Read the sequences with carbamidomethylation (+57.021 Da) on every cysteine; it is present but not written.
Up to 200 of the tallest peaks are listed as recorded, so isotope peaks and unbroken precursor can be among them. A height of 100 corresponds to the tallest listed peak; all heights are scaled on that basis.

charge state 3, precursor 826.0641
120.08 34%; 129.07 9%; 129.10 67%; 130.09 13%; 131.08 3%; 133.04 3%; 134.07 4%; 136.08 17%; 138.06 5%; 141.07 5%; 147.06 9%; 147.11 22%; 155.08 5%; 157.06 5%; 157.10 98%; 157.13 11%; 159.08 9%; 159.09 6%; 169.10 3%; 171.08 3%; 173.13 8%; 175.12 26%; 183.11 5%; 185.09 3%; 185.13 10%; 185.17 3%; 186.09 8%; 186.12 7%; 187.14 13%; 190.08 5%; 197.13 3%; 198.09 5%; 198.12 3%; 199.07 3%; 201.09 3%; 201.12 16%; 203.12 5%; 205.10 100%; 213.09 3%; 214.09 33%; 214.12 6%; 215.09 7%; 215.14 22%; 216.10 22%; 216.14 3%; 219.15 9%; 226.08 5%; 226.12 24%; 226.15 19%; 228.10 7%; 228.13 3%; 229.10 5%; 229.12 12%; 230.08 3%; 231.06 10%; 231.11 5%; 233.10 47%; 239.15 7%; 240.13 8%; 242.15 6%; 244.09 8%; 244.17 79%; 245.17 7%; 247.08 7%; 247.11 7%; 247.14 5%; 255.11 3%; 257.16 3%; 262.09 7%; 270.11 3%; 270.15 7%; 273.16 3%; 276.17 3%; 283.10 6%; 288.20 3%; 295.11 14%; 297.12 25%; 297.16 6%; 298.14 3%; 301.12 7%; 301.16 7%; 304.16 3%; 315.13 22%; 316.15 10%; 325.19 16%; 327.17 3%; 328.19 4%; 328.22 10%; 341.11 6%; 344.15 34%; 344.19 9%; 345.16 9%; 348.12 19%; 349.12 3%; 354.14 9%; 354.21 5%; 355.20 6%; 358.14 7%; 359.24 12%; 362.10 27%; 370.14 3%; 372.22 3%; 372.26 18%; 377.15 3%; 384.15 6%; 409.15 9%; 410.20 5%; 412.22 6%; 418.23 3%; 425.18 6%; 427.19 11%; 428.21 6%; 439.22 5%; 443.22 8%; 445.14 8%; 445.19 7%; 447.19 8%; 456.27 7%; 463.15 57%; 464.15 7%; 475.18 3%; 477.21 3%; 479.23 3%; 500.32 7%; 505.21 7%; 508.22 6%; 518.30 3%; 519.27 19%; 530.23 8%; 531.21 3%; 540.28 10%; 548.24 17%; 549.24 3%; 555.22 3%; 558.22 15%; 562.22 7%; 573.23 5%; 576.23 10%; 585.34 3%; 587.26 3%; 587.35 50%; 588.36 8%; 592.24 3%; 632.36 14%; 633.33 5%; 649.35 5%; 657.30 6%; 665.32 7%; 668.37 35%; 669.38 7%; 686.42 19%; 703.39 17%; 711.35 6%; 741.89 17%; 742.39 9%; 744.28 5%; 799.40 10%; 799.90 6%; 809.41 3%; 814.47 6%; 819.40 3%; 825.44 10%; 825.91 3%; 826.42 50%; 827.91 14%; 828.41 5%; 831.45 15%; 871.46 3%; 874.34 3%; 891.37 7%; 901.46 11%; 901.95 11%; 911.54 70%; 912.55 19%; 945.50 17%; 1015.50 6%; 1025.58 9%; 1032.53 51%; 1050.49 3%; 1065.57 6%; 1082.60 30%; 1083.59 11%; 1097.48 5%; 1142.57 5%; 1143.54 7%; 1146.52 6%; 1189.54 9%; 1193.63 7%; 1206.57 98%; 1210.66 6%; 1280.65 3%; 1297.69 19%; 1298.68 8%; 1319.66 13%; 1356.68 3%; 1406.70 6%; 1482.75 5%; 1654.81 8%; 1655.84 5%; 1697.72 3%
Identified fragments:
ion	m/z
y1	147.11
y2	244.17
y3	372.26
y4	500.32
y5	587.35
y6	686.42
y7	814.47
y8	911.54
y8 2+	456.27
y9	1025.58
y10	1082.60
y11	1210.66
y12	1297.69
y12 2+	649.35
y14 2+	741.89
y15 2+	799.40
y16	1654.81
y16 2+	827.91
y17 2+	901.46
b2	233.10
b3	348.12
b4	463.15
b5	576.23
y1-H2O	129.10
y1-NH3	130.09
y2-H2O	226.15
y4-NH3 2+	242.15
y10-NH3	1065.57
y11-NH3	1193.63
y12-NH3	1280.65
y16-NH3 2+	819.40
b4-H2O	445.14
b5-H2O	558.22
b6-H2O	657.30
a2	205.10
a5	548.24
internal GN(+0.98)G	230.08
internal N(+0.98)GQ	301.12
internal VFG	304.16
internal PQV	325.19
internal DIV	328.19
internal DDI	344.15
internal SQK	344.19
internal QKP	354.21
internal GN(+0.98)GQ	358.14
internal MDD	362.10
internal FGN(+0.98)G	377.15
internal PQVS	412.22
internal DDIV	443.22
internal MDDI	475.18
internal PQVSQ	540.28
internal PQVSQK	668.37
Imm-F	120.08
y2 isotope	245.17
b4 isotope	464.15
a5 isotope	549.24
y5 isotope	588.36
internal PQVSQK isotope	669.38
y14 2+ isotope	742.39
y15 2+ isotope	799.90
y16 2+ isotope	828.41
y8 isotope	912.55
Rank 1: TMDDIVFGN(+0.98)GQSQGNPQVSQKPK, 99%
Mods: deamidation on N9
Calculated monoisotopic mass: 2475.1700 Da
Error: +0.2 ppm
Bond coverage: 20 of 22
Source protein: Lipoprotein (TDE_0732, Q73PR4)
Organism: Treponema denticola

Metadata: Taxonomy: Treponema denticola ATCC 35405. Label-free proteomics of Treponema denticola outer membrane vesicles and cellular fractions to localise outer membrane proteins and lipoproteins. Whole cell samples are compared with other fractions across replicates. Sample conditions: strain: ATCC 35405. The peptides come from proteins digested with trypsin. MS/MS on Q Exactive, fragmentation by HCD.